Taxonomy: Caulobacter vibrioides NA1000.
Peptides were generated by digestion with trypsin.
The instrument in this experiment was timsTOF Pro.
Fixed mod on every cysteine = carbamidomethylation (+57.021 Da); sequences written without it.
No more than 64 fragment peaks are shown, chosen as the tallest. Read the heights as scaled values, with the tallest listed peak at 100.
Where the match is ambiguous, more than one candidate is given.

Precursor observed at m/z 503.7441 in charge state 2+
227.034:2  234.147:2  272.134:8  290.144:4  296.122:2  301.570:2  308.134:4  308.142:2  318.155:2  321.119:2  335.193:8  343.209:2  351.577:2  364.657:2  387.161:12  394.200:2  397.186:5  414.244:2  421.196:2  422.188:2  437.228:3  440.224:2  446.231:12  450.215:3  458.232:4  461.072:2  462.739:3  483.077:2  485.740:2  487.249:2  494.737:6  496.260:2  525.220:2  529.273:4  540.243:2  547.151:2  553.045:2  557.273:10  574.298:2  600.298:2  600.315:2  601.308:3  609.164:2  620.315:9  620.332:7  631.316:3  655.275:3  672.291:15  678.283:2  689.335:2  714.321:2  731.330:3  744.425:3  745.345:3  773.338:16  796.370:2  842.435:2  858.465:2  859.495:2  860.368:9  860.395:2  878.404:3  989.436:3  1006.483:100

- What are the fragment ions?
  234.147 y2 +SK, 335.193 y3 +T, 450.215 y4 +D, 620.332 y6 +GL, 446.231 y8^2 +RN[Deamidated], 272.134 b2 +DR, 387.161 b3 +N[Deamidated], 557.273 b5 +GL, 672.291 b6 +D, 773.338 b7 +T, 860.368 b8 +S, 437.228 y8-H2O^2, 540.243 b5-NH3, 655.275 b6-NH3, 529.273 a5, 745.345 a7, 494.737 precursor-H2O^2, 1006.483 precursor

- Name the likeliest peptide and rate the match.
    DRN[Deamidated]GLDTSK	confident, 99%

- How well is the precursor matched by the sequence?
  Against the calculated m/z of 503.7436, the error is +0.9 ppm.

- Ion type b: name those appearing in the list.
  b2, b3, b5, b6, b7 and b8.